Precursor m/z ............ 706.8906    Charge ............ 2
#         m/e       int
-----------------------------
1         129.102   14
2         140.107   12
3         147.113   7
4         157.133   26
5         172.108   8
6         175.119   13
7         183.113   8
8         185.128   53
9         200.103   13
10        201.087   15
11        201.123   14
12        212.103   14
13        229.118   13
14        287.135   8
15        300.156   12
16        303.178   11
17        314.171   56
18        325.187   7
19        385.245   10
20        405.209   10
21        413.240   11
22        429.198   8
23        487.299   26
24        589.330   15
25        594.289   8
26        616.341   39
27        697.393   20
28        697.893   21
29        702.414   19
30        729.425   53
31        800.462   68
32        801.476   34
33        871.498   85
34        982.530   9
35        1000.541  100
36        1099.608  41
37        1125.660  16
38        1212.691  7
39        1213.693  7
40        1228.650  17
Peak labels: y8 = 1000.541, y7 = 871.498, y6 = 800.462, b3 = 314.171, y5 = 729.425, b2 = 185.128, y9 = 1099.608, y4 = 616.341, a2 = 157.133, y3 = 487.299, y10 = 1228.650, internal AE = 201.087, internal EV-28 = 201.123, y1 = 175.119, internal EV = 229.118, internal AEV = 300.156, b4 = 413.240, y2 = 303.178, a4 = 385.245, y8-18 = 982.530, internal AEVE = 429.198
Peptide matches:
#1 LAEVEAALEK(prop)QR	fairly high, 90%
Mods: propionylation on K10
Share of listed intensity explained: 73%
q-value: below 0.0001
Protein: Plectin (PLEC, Q15149)
Protein positions: 1499-1510

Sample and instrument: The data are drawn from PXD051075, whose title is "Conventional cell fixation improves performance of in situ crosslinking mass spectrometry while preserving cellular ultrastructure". The study covers Escherichia coli and Homo sapiens. Sample details: strain: A549; material: cells; treatment: 4% formaldehyde fixation; dose: 1 mM labeling reagent; time: 30 min labeling; medium: Ham's F-12K with 10% FBS. The peptides result from digestion with trypsin. For these measurements the instrument was Orbitrap Eclipse and fragmentation was done by HCD.